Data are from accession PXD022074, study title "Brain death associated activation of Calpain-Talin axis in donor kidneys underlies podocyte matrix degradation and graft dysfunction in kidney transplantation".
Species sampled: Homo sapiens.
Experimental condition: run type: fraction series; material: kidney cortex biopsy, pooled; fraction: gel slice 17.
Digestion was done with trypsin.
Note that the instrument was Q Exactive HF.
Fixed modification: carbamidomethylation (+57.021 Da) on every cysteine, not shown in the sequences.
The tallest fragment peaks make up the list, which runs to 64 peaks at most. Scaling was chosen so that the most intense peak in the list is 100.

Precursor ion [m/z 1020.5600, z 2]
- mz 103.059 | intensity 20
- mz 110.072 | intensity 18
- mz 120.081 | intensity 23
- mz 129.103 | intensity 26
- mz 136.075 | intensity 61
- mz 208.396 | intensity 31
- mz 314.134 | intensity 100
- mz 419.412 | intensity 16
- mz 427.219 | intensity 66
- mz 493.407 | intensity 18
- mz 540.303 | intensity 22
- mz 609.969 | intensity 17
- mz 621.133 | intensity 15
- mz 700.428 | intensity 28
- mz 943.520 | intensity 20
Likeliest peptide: (+42.01)-AAELIANSLATAGDGLIELR - toss-up
Observed mass: 2039.105 Da
Fragment ions: 700.428 -> y6; 943.520 -> y9; 314.134 -> b3; 427.219 -> b4; 540.303 -> b5